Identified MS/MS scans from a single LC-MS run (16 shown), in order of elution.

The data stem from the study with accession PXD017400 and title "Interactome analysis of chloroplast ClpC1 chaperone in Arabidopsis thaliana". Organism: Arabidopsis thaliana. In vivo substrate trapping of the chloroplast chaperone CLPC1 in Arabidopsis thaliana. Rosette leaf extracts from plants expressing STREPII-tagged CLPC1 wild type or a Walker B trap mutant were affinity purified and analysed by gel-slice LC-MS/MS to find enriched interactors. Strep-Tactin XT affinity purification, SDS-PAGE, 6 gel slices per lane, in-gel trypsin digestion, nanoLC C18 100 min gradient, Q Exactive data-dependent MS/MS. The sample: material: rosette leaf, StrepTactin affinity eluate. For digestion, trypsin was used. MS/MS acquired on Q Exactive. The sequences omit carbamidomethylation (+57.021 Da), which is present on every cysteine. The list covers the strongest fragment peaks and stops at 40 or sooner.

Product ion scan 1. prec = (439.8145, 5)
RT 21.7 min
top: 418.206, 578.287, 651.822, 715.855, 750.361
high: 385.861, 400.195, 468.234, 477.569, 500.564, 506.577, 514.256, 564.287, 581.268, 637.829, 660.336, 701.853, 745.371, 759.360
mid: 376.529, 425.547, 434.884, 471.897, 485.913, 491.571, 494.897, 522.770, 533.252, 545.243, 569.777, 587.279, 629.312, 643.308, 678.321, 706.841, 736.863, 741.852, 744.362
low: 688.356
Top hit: VDRTDRHFQFQSPYEGGR, 90%
Monoisotopic mass: 2194.0304 Da
Precursor mass error: +2.6 ppm
Matched intensity: 67%
Bond coverage: 8 of 17
Protein: Oleosin 21.2 kDa (At5g40420, Q39165)
Measured neutral mass: 2194.036 Da
Interpreted peaks:
418.21,y4
581.27,y5 +Y
678.32,y6 +P
587.28,b5
514.26,b8^2 +RHF
578.29,b9^2 +Q
385.86,b9^3
651.82,b10^2 +F
434.88,b10^3
715.86,b11^2 +Q
477.57,b11^3
759.36,b12^2 +S
506.58,b12^3
400.20,y4-H2O
569.78,b9-NH3^2
643.31,b10-NH3^2
706.84,b11-H2O^2
750.36,b12-H2O^2

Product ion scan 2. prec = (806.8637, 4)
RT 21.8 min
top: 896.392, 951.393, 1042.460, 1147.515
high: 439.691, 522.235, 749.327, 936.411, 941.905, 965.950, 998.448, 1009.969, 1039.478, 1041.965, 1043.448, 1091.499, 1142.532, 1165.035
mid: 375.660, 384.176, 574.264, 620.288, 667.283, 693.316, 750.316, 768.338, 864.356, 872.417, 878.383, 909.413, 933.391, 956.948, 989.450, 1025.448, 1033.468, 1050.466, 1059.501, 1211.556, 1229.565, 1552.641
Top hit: HQTEGGGTQFVSLSDKGSNM(+15.99)PVSDEGEGETK, 99%
Monoisotopic mass: 3223.4211 Da
Precursor mass error: +1.4 ppm
Matched intensity: 95%
Bond coverage: 15 of 30
Measured neutral mass: 3223.426 Da
Interpreted peaks:
620.29,y6
749.33,y7 +E
864.36,y8 +D
951.39,y9 +S
1050.47,y10 +V
1147.52,y11 +P
574.26,y11^2
1552.64,y15
941.91,y18^2 +SDK
998.45,y19^2 +L
1041.97,y20^2 +S
1091.50,y21^2 +V
1165.04,y22^2 +F
667.28,b7
768.34,b8 +T
896.39,b9 +Q
1043.45,b10 +F
522.24,b10^2
1142.53,b11 +V
1229.57,b12 +S
965.95,b19^2
1039.48,b20^2 +M(+15.99)
693.32,b20^3
933.39,y9-H2O
989.45,y19-H2O^2
1009.97,y20-CH4SO^2
1033.47,y20-NH3^2
1059.50,y21-CH4SO^2
750.32,b8-H2O
375.66,b8-H2O^2
878.38,b9-H2O
439.69,b9-H2O^2
1025.45,b10-H2O
1211.56,b12-H2O
956.95,b19-H2O^2
1042.46,y20^2+i

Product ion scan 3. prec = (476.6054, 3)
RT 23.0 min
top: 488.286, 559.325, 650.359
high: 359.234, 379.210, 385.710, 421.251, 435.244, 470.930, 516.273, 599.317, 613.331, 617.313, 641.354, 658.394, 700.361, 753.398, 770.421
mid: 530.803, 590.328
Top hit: KNRLEEVAEIAR, 90%
Monoisotopic mass: 1426.7892 Da
Precursor mass error: +3.6 ppm
Matched intensity: 66%
Bond coverage: 5 of 11
Protein: 11-beta-hydroxysteroid dehydrogenase 1A (HSD1, P0DKC5)
Measured neutral mass: 1426.794 Da
Interpreted peaks:
359.23,y3 +IAR
488.29,y4 +E
559.33,y5 +A
658.39,y6 +V
650.36,y11^2
770.42,b6
385.71,b6^2
435.24,b7^2 +V
641.35,y6-NH3
753.40,b6-NH3
470.93,p-NH3^3

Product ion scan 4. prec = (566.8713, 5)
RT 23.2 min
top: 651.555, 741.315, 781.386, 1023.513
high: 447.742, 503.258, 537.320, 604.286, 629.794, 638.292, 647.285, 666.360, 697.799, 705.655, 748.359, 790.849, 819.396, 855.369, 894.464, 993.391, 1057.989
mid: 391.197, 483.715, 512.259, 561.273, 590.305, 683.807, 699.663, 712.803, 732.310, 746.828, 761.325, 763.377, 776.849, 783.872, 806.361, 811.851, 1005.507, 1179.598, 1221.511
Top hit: GGLSTGDKPGGEHAEEEGVEIDESKFR, 90%
Monoisotopic mass: 2829.3053 Da
Precursor mass error: +5.2 ppm
Matched intensity: 48%
Bond coverage: 10 of 26
Measured neutral mass: 2829.320 Da
Interpreted peaks:
537.32,y4
666.36,y5 +E
781.39,y6 +D
391.20,y6^2
894.46,y7 +I
447.74,y7^2
1023.51,y8 +E
512.26,y8^2
1179.60,y10 +GV
590.31,y10^2
783.87,y13^2 +EEE
819.40,y14^2 +A
1057.99,y19^2
705.66,y19^3
748.36,y20^3 +K
763.38,y6-H2O
1005.51,y8-H2O
503.26,y8-H2O^2

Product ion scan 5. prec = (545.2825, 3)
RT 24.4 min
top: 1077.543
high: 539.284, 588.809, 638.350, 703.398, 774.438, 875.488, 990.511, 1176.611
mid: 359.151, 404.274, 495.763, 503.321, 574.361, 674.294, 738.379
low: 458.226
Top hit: SAAEVVSDTAEAVKEK, 99%
Monoisotopic mass: 1632.8206 Da
Precursor mass error: +3.1 ppm
Matched intensity: 95%
Bond coverage: 10 of 15
Measured neutral mass: 1632.826 Da
Interpreted peaks:
503.32,y4
574.36,y5 +A
703.40,y6 +E
774.44,y7 +A
875.49,y8 +T
990.51,y9 +D
495.76,y9^2
1077.54,y10 +S
539.28,y10^2
1176.61,y11 +V
588.81,y11^2
638.35,y12^2 +V
738.38,y14^2 +AE
359.15,b4
458.23,b5 +V

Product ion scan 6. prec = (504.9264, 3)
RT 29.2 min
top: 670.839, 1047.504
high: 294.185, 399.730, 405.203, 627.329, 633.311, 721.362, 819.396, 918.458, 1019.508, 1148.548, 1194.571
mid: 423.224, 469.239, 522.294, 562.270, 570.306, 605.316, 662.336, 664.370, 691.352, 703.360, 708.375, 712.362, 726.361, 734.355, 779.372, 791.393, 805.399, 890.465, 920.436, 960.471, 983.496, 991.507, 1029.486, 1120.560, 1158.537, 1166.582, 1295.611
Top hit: ATSNRFQWVEFK, 99%
Monoisotopic mass: 1511.7521 Da
Precursor mass error: +3.5 ppm
Matched intensity: 48%
Bond coverage: 9 of 11
Measured neutral mass: 1511.757 Da
Interpreted peaks:
294.19,y2 +FK
423.22,y3 +E
522.29,y4 +V
708.38,y5 +W
983.50,y7 +FQ
570.31,y8^2 +R
627.33,y9^2 +N
670.84,y10^2 +S
721.36,y11^2 +T
805.40,b7
691.35,y5-NH3
819.40,y6-NH3
662.34,y10-NH3^2
712.36,y11-H2O^2
562.27,int WVEF

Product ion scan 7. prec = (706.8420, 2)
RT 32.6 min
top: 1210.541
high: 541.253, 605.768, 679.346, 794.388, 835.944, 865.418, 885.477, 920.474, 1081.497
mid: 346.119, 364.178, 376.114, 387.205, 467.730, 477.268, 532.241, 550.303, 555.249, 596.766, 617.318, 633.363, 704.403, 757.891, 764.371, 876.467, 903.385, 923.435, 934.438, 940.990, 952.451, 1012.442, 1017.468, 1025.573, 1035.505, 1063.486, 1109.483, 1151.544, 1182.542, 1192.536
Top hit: TPTLHEWSEELA, 98%
Monoisotopic mass: 1411.6620 Da
Precursor mass error: +5.3 ppm
Matched intensity: 50%
Bond coverage: 6 of 11
Measured neutral mass: 1411.669 Da
Interpreted peaks:
550.30,b5
679.35,b6 +E
865.42,b7 +W
952.45,b8 +S
1081.50,b9 +E
541.25,b9^2
1210.54,b10 +E
605.77,b10^2
934.44,b8-H2O
467.73,b8-H2O^2
1063.49,b9-H2O
532.24,b9-H2O^2
1192.54,b10-H2O
596.77,b10-H2O^2
1182.54,a10
764.37,int PTLHEW

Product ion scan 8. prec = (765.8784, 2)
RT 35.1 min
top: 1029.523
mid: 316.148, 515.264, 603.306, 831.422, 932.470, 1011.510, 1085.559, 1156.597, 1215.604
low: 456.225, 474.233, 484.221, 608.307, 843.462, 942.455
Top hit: VDTWPTLDGELER, 90%
Monoisotopic mass: 1529.7362 Da
Precursor mass error: +4.0 ppm
Matched intensity: 89%
Bond coverage: 5 of 12
Measured neutral mass: 1529.742 Da
Interpreted peaks:
603.31,y5
831.42,y7 +LD
932.47,y8 +T
1029.52,y9 +P
515.26,y9^2
1215.60,y10 +W
608.31,y10^2
316.15,b3 +VDT
1011.51,y9-H2O
484.22,b4-H2O

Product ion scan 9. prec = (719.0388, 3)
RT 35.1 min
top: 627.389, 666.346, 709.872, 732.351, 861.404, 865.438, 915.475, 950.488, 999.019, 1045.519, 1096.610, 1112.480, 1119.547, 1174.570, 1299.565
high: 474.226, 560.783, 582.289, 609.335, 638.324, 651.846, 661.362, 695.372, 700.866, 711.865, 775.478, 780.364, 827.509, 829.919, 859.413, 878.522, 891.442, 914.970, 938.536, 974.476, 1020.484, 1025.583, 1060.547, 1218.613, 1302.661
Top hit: GTPAVANEIKEALEGNDVEAK, 99%
Monoisotopic mass: 2154.0804 Da
Precursor mass error: +6.5 ppm
Matched intensity: 42%
Bond coverage: 11 of 20
Measured neutral mass: 2154.095 Da
Interpreted peaks:
732.35,y7
861.40,y8 +E
974.48,y9 +L
1045.52,y10 +A
1174.57,y11 +E
1302.66,y12 +K
829.92,y15^2 +NEI
865.44,y16^2 +A
914.97,y17^2 +V
950.49,y18^2 +A
999.02,y19^2 +P
666.35,y19^3
582.29,int PAVANE
915.48,y17^2+i

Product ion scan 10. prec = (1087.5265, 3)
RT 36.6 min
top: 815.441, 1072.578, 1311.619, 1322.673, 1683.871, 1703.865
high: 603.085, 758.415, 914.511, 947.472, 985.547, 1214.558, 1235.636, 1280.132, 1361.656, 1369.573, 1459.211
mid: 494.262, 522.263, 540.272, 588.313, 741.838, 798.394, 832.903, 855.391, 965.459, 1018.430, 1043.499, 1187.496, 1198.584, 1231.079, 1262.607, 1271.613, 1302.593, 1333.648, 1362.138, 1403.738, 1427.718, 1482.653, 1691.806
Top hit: EVDPVVYNM(+15.99)LHEDPGNISYSAVGGLGDQIR, 90%
Monoisotopic mass: 3259.5456 Da
Precursor mass error: +3.7 ppm
Matched intensity: 65%
Bond coverage: 12 of 29
Measured neutral mass: 3259.558 Da
Interpreted peaks:
588.31,y5
758.42,y7 +GL
815.44,y8 +G
914.51,y9 +V
985.55,y10 +A
1072.58,y11 +S
1235.64,y12 +Y
1322.67,y13 +S
1703.87,y17
1311.62,y24^2
1459.21,y27^2 +PVV
540.27,b5
965.46,y19-H2O^2
1302.59,y24-H2O^2
522.26,b5-H2O
1214.56,b22-H2O^2

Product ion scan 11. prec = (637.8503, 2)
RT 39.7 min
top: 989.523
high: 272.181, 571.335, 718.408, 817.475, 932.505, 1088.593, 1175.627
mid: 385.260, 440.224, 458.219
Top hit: VSVGDVFWIPR, 99%
Monoisotopic mass: 1273.6819 Da
Precursor mass error: +3.2 ppm
Matched intensity: 92%
Bond coverage: 8 of 10
Measured neutral mass: 1273.686 Da
Interpreted peaks:
385.26,y3 +IPR
571.34,y4 +W
718.41,y5 +F
817.48,y6 +V
932.51,y7 +D
989.52,y8 +G
1088.59,y9 +V
1175.63,y10 +S
458.22,b5

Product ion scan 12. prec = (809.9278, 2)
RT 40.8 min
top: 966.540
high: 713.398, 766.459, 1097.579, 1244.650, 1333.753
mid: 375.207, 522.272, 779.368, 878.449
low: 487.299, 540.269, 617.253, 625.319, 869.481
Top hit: GGFLFMPGVPEAIQR, 90%
Monoisotopic mass: 1617.8337 Da
Precursor mass error: +4.5 ppm
Matched intensity: 74%
Bond coverage: 6 of 14
Protein: Oil body-associated protein 1A (OBAP1A, Q9ZVY7)
Measured neutral mass: 1617.841 Da
Interpreted peaks:
487.30,y4
713.40,y6 +PE
869.48,y8 +GV
966.54,y9 +P
1097.58,y10 +M
1244.65,y11 +F
375.21,b4
522.27,b5 +F

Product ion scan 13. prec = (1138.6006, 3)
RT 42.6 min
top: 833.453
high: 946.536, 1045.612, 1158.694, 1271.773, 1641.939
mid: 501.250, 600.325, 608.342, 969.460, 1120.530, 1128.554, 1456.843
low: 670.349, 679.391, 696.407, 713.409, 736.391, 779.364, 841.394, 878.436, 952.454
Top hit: IQVVDDNGQSVFNEQVGQGQIIVIPQGFAVSK, 90%
Monoisotopic mass: 3412.7627 Da
Precursor mass error: +5.1 ppm
Matched intensity: 89%
Bond coverage: 12 of 31
Measured neutral mass: 3412.780 Da
Interpreted peaks:
608.34,y6
736.39,y7 +Q
833.45,y8 +P
946.54,y9 +I
1045.61,y10 +V
1158.69,y11 +I
1271.77,y12 +I
1456.84,y14 +GQ
1641.94,y16 +GQ
670.35,b6
841.39,b8 +NG
969.46,b9 +Q
952.45,b9-NH3
501.25,int PQGFA

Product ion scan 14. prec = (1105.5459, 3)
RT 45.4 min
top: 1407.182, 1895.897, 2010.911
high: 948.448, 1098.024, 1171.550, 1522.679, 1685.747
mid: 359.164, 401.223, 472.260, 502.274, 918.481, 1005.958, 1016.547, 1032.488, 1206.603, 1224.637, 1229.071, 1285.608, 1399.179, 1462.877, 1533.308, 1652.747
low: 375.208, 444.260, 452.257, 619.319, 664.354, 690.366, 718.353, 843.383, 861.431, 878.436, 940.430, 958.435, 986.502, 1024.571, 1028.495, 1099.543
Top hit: TLWTPFNLFAIDPIYSNDFGHFHEAHPK, 90%
Monoisotopic mass: 3313.5985 Da
Precursor mass error: +5.2 ppm
Matched intensity: 76%
Bond coverage: 11 of 27
Measured neutral mass: 3313.616 Da
Interpreted peaks:
452.26,y4
718.35,y6 +HE
1206.60,y10
1522.68,y13 +SND
1685.75,y14 +Y
843.38,y14^2
1895.90,y16 +PI
948.45,y16^2
2010.91,y17 +D
1005.96,y17^2
1098.02,y19^2 +AI
1171.55,y20^2 +F
1407.18,y24^2
401.22,b3 +TLW
502.27,b4 +T
1099.54,p-H2O^3
472.26,int PFNL
690.37,int PFNLFA

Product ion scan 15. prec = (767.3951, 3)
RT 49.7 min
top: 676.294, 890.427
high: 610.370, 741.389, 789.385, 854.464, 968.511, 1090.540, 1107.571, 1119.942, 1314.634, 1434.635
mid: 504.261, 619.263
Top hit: NPTLSDLIGGIETVTLGDEEAR, 90%
Monoisotopic mass: 2299.1543 Da
Precursor mass error: +4.0 ppm
Matched intensity: 77%
Bond coverage: 8 of 21
Measured neutral mass: 2299.163 Da
Interpreted peaks:
619.26,y5
676.29,y6 +G
789.39,y7 +L
890.43,y8 +T
1090.54,y10 +TV
741.39,b7
854.46,b8 +I
968.51,b10 +GG
1314.63,y12-H2O

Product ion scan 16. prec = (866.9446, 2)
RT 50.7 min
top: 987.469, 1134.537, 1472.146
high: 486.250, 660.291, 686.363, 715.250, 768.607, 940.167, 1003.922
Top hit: LGVTDLFWDWDLPR, 90%
Monoisotopic mass: 1731.8621 Da
Precursor mass error: +7.3 ppm
Matched intensity: 57%
Bond coverage: 4 of 13
Measured neutral mass: 1731.875 Da
Interpreted peaks:
686.36,y5
987.47,y7 +WD
1134.54,y8 +F
486.25,b5